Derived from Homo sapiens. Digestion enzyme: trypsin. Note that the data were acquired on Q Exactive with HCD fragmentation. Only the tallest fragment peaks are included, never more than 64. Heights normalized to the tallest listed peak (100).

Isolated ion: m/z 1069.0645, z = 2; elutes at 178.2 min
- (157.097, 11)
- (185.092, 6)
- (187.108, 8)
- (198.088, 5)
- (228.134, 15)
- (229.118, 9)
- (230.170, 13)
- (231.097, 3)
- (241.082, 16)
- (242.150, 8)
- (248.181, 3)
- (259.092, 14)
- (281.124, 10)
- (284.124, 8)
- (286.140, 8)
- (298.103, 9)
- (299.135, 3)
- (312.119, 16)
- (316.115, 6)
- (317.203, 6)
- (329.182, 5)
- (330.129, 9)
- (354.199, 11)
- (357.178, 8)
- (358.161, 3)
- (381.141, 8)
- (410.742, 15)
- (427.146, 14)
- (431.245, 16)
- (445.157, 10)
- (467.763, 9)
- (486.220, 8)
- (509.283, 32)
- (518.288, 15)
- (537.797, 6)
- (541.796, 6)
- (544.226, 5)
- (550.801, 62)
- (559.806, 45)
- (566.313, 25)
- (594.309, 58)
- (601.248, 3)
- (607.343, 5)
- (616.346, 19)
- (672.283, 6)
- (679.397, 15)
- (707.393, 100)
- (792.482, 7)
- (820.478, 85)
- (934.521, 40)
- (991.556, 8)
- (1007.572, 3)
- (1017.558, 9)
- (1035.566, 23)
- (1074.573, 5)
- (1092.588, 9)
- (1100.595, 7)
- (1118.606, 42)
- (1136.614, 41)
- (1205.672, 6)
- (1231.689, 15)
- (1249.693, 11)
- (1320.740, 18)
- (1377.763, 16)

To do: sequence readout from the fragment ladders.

For precursor m/z 1069.0645 and charge 2+: neutral mass 2136.114 Da.

b ions read from the N-terminal end; the starting point is a proton (1.007):
b1 317.203: +316.196 = S with the terminal +229.16
b2 431.245: +114.042 = N
b3 594.309: +163.064 = Y
b4 707.393: +113.084 = L/I
b5 820.478: +113.085 = L/I
b6 934.521: +114.043 = N
b7 1035.566: +101.045 = T
b8 1136.614: +101.048 = T
b9 1249.693: +113.079 = L/I
b10 1320.740: +71.047 = A
b11 1377.763: +57.023 = G
End of the b ladder to MH+ - H2O: 741.35 = residues left unassigned

Sequence with mass gaps: (tmt)-SNYLLNTTLAG[gap 741.35]. I and L are not distinguished.

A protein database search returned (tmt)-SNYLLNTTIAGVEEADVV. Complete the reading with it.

741.35 Da is VEEADVV, whose residues add up to 741.354.
Peptide mass: 2136.115 Da (calculated).

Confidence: 0.99
Identified fragments: 707.393 -> b4+; 820.478 -> b5+; 594.309 -> b3+; 1118.606 -> b8-H2O+; 1136.614 -> b8+; 934.521 -> b6+; 566.313 -> a3+; 1035.566 -> b7+; 1320.740 -> b10+; 312.119 -> internal-EEA-H2O; 241.082 -> internal-EE-H2O; 431.245 -> b2+; 1377.763 -> b11+; 679.397 -> a4+; 228.134 -> internal-LN; 1231.689 -> b9-H2O+; 259.092 -> internal-EE; 230.170 -> whole tag; 1249.693 -> b9+; 157.097 -> internal-GV; 445.157 -> internal-EEAD; 229.118 -> internal-VE; 1017.558 -> b7-H2O+; 330.129 -> internal-EEA; 298.103 -> internal-EAD-H2O; 286.140 -> internal-GVE; 242.150 -> internal-IAG; 357.178 -> internal-AGVE; 792.482 -> a5+; 316.115 -> internal-EAD; 317.203 -> b1+; 329.182 -> internal-LNT; 231.097 -> internal-EE-CO; 1007.572 -> a7+; 358.161 -> internal-VEE